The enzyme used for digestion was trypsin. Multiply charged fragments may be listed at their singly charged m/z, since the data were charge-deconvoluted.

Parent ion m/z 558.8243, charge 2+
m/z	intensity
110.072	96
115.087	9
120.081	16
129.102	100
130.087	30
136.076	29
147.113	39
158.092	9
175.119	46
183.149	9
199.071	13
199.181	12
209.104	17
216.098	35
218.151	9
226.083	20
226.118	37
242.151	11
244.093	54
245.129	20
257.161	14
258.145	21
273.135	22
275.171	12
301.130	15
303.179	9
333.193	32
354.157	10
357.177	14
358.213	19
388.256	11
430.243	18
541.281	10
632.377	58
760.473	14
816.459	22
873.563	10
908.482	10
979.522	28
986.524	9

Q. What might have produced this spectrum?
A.
* NEIKPFLQK (99%)

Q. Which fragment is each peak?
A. 120.081 (imm. F); 129.102 (y1-H2O); 130.087 (y1-NH3); 147.113 (y1); 216.098 (a2); 226.083 (b2-H2O); 244.093 (b2); 257.161 (y2-H2O); 258.145 (y2-NH3); 275.171 (y2); 357.177 (b3); 358.213 (int(PFL)); 388.256 (y3); 632.377 (y5); 760.473 (y6); 873.563 (y7)

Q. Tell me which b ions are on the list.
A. b2 and b3.

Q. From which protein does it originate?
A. Uncharacterized protein LOC118274608 (LOC118274608, A0A9R0EPW5, Spodoptera frugiperda), residues 260 to 268.

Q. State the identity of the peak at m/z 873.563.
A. Ion y7 is the peak at m/z 873.563: the last 7 residues (IKPFLQK), charge 1+.

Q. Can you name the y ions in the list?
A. y1, y2, y3, y5, y6 and y7.